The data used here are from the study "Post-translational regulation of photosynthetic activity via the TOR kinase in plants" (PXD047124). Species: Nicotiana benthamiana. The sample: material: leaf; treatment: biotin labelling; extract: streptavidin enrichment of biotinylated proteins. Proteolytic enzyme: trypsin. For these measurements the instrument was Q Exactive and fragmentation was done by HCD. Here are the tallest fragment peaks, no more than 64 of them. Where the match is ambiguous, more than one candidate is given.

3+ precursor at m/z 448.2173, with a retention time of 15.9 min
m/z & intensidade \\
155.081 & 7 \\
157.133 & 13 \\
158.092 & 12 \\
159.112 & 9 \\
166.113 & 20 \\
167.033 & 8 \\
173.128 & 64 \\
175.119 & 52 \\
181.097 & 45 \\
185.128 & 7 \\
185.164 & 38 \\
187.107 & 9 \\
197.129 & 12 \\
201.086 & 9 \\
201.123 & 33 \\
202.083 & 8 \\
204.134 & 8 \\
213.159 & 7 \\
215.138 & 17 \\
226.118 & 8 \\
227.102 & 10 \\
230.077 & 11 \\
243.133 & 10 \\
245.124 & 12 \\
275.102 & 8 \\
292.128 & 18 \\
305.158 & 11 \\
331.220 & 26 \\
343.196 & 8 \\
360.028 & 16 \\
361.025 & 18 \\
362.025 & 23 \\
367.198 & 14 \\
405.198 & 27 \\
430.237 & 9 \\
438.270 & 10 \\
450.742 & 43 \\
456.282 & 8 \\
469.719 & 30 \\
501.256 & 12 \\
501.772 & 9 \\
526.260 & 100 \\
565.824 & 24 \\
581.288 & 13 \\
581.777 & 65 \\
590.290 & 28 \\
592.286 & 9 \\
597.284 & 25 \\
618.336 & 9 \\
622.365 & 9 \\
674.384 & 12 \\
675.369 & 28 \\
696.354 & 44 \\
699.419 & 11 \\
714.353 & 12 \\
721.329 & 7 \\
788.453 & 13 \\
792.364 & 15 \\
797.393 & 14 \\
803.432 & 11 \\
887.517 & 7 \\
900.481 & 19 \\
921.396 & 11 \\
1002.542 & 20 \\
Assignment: YQIEAEYDRR
Conf.: 0.99
Share of listed intensity explained: 37% | Precursor neutral mass: 1341.630 Da | Residues the ladder does not order: A5-E6, Y7-D8
Identified fragments:
| m/z | ion |
|---|---|
| 158.092 | y1-NH3 |
| 166.113 | y2^2 |
| 175.119 | y1 |
| 275.102 | b2-NH3 |
| 292.128 | b2 |
| 305.158 | y4^2 |
| 331.220 | y2 |
| 405.198 | y6^2 |
| 469.719 | y7^2 |
| 526.260 | y8^2 |
| 581.288 | y9-H2O^2 |
| 581.777 | y9-NH3^2 |
| 590.290 | y9^2 |
| 592.286 | y4-NH3 |
| 721.329 | y5-NH3 |
| 792.364 | y6-NH3 |
| 921.396 | y7-NH3 |